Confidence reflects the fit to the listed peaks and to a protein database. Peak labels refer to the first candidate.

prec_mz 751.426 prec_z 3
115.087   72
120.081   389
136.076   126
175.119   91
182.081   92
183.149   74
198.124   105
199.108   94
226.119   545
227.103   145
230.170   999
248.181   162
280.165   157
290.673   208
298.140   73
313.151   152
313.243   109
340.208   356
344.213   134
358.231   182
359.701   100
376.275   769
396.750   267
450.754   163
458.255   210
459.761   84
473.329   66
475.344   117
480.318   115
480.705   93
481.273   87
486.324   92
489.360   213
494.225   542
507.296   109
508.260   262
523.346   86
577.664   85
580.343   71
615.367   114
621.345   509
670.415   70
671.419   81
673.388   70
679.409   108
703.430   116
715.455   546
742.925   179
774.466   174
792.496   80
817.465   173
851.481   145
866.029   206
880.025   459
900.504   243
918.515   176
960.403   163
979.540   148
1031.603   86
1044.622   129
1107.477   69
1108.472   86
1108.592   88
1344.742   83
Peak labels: y1 +Y at 182.081 | y4 +PQS at 494.225 | y5 +K(+229.16) at 851.481 | y6 +Q at 979.540 | y7 +E at 1108.592 | b2 +(+229.16)-YD at 508.260 | b3 +I at 621.345 | b5 +PV at 817.465 | b6 +T at 918.515 | b7 +I at 1031.603 | b11(2+) at 880.025 | y6-H2O(2+) at 481.273 | b6-H2O at 900.504 | internal PQS at 313.151 | internal EQK(+229.16) at 615.367 | imm(Y) at 136.076 | tag ion at 230.170
Top hit: (+229.16)-YDIPVTILEQK(+229.16)PQSY (0.99)
Modifications: a TMT 6/10/11-plex tag on the N-terminus and a TMT 6/10/11-plex tag on K11; Elemental formula: C99[13C]8H168N20[15N]2O30; Theoretical neutral mass: 2251.2506 Da; Cleavages seen: 10 of 14; Specificity: one end was not made by the enzyme; Stretches of unproven order: Y1-D2, P4-V5, P12-S14

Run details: The sample derives from Oceanidesulfovibrio marinus. Conditions of this sample: run type: fraction series; strain: CS1; material: cells. Protein digestion was performed with trypsin. Measured on Q Exactive Plus (HCD).